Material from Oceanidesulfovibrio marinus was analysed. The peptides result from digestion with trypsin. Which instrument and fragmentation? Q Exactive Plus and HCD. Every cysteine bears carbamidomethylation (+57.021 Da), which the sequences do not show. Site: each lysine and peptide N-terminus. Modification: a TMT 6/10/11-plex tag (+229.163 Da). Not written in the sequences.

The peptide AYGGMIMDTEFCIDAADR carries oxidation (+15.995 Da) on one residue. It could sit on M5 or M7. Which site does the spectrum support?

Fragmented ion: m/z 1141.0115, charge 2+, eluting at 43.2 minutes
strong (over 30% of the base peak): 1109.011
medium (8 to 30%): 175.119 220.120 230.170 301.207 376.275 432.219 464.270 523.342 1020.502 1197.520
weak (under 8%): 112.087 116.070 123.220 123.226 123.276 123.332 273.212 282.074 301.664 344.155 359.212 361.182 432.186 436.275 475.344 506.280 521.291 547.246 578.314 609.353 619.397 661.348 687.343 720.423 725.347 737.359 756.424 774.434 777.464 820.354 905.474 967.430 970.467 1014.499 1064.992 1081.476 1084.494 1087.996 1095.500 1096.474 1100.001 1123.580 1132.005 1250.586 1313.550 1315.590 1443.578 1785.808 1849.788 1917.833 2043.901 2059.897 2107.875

A fit to b5 at 725.347 and y12 at 1443.578 is obtained with M5 and not with M7. The modification is on M5: AYGGM[Oxidation]IMDTEFCIDAADR.

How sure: 99%
Matched peaks: 1109.011 -> prec-CH4SO(2+), 432.219 -> y4, 175.119 -> y1, 301.207 -> b1, 230.170 -> whole tag, 1197.520 -> y10, 464.270 -> b2, 1020.502 -> b8-CH4SO, 273.212 -> a1, 967.430 -> y8, 521.291 -> b3, 578.314 -> b4, 436.275 -> a2, 1785.808 -> b14-CH4SO, 547.246 -> y5, 905.474 -> b7-CH4SO, 1096.474 -> y9, 1084.494 -> b8, 1443.578 -> y12, 344.155 -> y3-NH3, 774.434 -> b6-CH4SO, 661.348 -> b5-CH4SO, 725.347 -> b5, 1132.005 -> prec-H2O(2+), 820.354 -> y7, 1849.788 -> b14, 361.182 -> y3, 112.087 -> imm. R-NH3, 1250.586 -> b10-CH4SO